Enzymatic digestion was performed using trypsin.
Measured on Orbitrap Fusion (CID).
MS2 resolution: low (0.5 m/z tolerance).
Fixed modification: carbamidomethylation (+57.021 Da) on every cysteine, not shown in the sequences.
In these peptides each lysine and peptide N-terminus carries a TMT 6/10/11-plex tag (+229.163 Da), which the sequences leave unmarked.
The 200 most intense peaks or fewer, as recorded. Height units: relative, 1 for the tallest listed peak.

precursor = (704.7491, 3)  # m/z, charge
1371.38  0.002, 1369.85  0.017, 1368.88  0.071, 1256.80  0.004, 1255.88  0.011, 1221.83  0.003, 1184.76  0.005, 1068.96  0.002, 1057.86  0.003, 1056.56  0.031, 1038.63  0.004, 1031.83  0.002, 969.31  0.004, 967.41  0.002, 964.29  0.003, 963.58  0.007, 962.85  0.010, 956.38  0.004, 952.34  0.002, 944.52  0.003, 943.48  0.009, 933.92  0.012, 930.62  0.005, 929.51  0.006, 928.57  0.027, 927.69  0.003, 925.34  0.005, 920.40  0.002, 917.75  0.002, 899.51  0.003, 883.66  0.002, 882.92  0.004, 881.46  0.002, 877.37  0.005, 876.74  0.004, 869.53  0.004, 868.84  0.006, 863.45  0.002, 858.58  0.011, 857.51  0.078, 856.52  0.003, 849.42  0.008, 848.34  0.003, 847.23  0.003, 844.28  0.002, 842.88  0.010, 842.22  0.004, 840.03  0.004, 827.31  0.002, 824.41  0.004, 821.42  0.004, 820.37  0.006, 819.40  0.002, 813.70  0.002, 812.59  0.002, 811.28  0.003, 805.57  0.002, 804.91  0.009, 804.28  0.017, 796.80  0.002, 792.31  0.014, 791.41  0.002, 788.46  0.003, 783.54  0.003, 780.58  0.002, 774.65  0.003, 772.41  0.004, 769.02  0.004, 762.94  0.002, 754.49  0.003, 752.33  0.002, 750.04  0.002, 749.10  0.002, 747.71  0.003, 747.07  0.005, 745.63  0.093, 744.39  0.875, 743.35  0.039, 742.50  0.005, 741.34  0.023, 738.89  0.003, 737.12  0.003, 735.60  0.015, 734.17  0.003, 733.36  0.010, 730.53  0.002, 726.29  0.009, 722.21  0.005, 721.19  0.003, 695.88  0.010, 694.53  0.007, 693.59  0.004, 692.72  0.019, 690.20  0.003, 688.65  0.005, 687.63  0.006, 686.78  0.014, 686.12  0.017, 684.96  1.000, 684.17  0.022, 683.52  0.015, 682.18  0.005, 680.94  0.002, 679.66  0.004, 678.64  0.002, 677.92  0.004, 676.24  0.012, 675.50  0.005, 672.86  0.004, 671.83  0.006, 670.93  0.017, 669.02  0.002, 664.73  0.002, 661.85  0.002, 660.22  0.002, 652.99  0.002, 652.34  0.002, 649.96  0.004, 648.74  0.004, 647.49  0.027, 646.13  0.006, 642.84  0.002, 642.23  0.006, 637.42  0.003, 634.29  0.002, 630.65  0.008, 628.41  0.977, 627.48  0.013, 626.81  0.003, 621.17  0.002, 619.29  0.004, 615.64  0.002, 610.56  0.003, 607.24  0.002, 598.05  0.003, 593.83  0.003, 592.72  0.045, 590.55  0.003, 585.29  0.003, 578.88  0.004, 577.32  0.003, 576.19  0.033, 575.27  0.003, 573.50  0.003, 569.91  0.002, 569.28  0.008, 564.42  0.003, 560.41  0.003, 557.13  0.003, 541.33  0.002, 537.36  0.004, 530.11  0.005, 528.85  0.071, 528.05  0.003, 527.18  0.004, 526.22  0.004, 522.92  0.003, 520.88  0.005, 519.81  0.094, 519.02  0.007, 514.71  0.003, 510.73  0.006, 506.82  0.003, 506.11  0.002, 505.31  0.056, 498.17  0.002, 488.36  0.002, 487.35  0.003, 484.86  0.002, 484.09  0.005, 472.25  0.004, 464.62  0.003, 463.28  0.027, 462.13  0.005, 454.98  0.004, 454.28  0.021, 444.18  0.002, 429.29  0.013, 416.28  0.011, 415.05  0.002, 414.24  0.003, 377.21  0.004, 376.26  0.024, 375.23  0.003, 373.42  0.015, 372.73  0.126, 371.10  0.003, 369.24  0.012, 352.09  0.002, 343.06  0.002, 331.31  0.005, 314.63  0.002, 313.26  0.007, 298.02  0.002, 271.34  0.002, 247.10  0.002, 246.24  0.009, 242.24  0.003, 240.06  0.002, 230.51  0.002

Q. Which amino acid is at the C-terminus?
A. Lysine (K)

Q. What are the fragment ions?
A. y1 +K (376.26) | y2 +E (505.31) | y4 +AA (647.49) | y5 +P (744.39) | y5++ (372.73) | y6 +I (857.51) | y7 +A (928.57) | y12++ (743.35) | b5 (741.34) | b9++ (592.72) | b11 +AI (1368.88) | b11++ (684.96) | b8-H2O++ or y8-H2O++ (519.81) | b10++ or b4 (628.41) | y1 isotope (377.21) | y2 isotope (506.11) | b5 isotope (742.50) | y6 isotope (858.58) | y7 isotope (929.51) | b11 isotope (1369.85)

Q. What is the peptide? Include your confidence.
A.
1. TPEALTTLQAIPAAEK 99%